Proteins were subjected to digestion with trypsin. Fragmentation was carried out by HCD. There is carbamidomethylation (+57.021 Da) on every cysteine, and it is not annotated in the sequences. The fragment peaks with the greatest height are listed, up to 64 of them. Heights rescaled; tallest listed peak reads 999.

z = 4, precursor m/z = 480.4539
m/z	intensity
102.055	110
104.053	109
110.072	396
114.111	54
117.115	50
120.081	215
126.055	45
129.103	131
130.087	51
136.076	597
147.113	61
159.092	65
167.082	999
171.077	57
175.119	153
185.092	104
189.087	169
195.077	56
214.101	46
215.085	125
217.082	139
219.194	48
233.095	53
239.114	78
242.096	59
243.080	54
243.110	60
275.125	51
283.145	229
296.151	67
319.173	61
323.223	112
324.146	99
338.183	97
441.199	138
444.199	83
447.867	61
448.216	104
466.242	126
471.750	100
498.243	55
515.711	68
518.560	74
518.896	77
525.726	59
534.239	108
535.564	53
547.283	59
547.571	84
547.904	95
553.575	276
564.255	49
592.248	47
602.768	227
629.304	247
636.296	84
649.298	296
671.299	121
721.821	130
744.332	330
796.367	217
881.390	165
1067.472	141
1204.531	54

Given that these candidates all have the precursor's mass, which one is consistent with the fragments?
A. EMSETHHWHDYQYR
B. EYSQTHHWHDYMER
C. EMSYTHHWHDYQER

A. The matched b and y ions number 15 for A, 1 for B and 2 for C.

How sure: high
Peak identities: 175.119 -> y1 | 338.183 -> y2 | 466.242 -> y3 | 629.304 -> y4 | 744.332 -> y5 | 881.390 -> y6 | 441.199 -> y6(2+) | 1067.472 -> y7 | 534.239 -> y7(2+) | 1204.531 -> y8 | 602.768 -> y8(2+) | 671.299 -> y9(2+) | 447.867 -> y9(3+) | 721.821 -> y10(2+) | 553.575 -> y12(3+) | 525.726 -> y7-17(2+) | 243.080 -> b2-18 | 102.055 -> a1 | 233.095 -> a2 | 189.087 -> int(SE-28) | 217.082 -> int(SE) | 239.114 -> int(TH) | 275.125 -> int(HH) | 296.151 -> int(HW-28) | 324.146 -> int(HW) | 104.053 -> Imm-M | 110.072 -> Imm-H | 136.076 -> Imm-Y | 159.092 -> Imm-W